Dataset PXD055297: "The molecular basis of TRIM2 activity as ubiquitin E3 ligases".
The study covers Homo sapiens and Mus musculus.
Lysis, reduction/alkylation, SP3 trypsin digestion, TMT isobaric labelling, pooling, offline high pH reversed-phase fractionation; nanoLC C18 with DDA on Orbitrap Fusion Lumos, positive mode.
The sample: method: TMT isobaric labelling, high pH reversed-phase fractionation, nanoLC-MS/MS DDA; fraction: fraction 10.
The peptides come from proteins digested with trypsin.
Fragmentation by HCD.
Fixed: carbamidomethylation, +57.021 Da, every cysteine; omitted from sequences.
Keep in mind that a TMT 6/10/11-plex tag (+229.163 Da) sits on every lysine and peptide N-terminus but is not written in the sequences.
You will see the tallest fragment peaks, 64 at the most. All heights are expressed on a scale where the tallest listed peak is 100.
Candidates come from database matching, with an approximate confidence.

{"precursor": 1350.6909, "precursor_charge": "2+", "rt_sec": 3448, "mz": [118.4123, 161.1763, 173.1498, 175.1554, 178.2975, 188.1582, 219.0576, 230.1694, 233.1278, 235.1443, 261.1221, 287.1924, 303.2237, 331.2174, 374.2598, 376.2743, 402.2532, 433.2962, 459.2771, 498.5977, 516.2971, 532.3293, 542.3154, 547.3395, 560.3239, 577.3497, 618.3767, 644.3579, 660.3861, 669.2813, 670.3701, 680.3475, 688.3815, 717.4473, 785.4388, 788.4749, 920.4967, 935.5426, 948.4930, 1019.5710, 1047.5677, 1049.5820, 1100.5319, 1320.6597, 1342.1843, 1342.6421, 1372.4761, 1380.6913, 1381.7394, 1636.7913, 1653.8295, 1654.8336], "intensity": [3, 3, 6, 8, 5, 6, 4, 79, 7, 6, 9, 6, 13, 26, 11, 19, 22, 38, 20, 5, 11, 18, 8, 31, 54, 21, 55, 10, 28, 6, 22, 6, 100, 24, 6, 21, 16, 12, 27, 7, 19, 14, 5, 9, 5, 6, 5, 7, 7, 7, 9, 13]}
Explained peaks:
* 376.2743 = y1 +K
* 433.2962 = y2 +G
* 547.3395 = y3 +N
* 618.3767 = y4 +A
* 717.4473 = y5 +V
* 788.4749 = y6 +A
* 935.5426 = y7 +F
* 1049.5820 = y8 +N
* 1653.8295 = y14
* 331.2174 = b1 +T
* 402.2532 = b2 +A
* 459.2771 = b3 +G
* 560.3239 = b4 +T
* 688.3815 = b5 +Q
* 785.4388 = b6 +P
* 948.4930 = b7 +Y
* 1047.5677 = b8 +V
* 1320.6597 = b11 +GTD
* 1636.7913 = y14-NH3
* 542.3154 = b4-H2O
* 670.3701 = b5-H2O
* 303.2237 = a1
* 374.2598 = a2
* 532.3293 = a4
* 660.3861 = a5
* 920.4967 = a7
* 1019.5710 = a8
* 1342.1843 = precursor-NH3(2+)
* 233.1278 = internal-PY-CO
* 261.1221 = internal-PY
* 230.1694 = tag ion
* 1654.8336 = y14 iso1
Top hit: TAGTQPYVGTDTTENFAVANGK (prob. 99%)
Modifications: only the fixed ones | Calculated mass: 2699.3808 Da | Matched intensity: 85% | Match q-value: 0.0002 | From protein: Ubiquitin carboxyl-terminal hydrolase 10 (Usp10, P52479) | Location: 260-281 | Organism: Mus musculus